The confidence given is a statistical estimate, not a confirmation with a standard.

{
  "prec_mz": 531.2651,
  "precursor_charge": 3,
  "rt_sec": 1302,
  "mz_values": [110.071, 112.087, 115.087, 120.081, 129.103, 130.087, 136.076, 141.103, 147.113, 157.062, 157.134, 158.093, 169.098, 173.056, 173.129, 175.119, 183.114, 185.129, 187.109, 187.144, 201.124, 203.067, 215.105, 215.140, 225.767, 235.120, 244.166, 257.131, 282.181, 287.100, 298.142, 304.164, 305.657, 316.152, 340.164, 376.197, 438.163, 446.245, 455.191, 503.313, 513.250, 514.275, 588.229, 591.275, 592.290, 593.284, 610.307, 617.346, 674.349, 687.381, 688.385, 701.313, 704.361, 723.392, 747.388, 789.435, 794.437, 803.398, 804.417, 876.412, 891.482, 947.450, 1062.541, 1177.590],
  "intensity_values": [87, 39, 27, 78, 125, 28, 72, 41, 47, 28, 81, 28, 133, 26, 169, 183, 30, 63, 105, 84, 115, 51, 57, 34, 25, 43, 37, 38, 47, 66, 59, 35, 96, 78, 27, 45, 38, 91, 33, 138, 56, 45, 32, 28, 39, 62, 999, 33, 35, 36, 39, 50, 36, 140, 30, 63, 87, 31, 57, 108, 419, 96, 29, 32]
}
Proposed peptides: {"IPDVDGNSAIPHNSR": 0.90}
PTMs: none; Formula: C66H106N22O24; Theoretical neutral mass: 1590.7750 Da; Matched intensity: 36%; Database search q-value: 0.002
Peak assignments: 175.119 y1 | 376.197 y3 | 513.250 y4 | 257.131 y4(2+) | 610.307 y5 | 305.657 y5(2+) | 723.392 y6 | 158.093 y1-17 | 593.284 y5-17 | 282.181 int AIP | 287.100 int DGN | 110.071 immonium H | 112.087 immonium R-17

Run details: Digestion was done with trypsin. Precursor fragmentation: HCD.